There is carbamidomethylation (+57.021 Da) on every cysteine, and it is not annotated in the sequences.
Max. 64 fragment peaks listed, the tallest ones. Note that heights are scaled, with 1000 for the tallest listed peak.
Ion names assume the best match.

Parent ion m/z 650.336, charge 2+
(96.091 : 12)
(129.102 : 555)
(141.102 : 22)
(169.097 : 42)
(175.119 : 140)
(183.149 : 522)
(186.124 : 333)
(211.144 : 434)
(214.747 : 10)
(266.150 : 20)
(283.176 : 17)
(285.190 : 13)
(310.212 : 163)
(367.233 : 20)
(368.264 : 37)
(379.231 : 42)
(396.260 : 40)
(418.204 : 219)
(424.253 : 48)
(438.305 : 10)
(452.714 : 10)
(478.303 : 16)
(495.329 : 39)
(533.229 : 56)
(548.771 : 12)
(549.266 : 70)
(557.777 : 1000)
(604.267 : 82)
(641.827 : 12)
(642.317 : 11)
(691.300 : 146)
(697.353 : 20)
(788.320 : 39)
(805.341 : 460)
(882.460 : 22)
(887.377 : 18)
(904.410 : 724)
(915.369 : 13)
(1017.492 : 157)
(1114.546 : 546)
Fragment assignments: 175.12 = y1+, 418.20 = y4+, 533.23 = y5+, 604.27 = y6+, 691.30 = y7+, 805.34 = y8+, 904.41 = y9+, 1017.49 = y10+, 1114.55 = y11+, 557.78 = y11++, 186.12 = b2+, 283.18 = b3+, 396.26 = b4+, 495.33 = b5+, 882.46 = b9+, 788.32 = y8-NH3+, 887.38 = y9-NH3+, 548.77 = y11-H2O++, 549.27 = y11-NH3++, 169.10 = b2-NH3+, 266.15 = b3-NH3+, 379.23 = b4-NH3+, 478.30 = b5-NH3+, 368.26 = a4+, 641.83 = parent-NH3++, 183.15 = int. PI-CO, 211.14 = int. PI, 310.21 = int. PIV, 424.25 = int. PIVN, 438.31 = int. KPIV
Best match: GKPIVNSADAGDR
Probability: 99%
Next best: none in contention
Modified residues: none; Theoretical neutral mass: 1298.6579 Da; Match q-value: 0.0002; Neutral mass: 1298.657 Da; Residues the ladder does not order: G1-K2, A10-D12

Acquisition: Enzymatic digestion was performed using trypsin.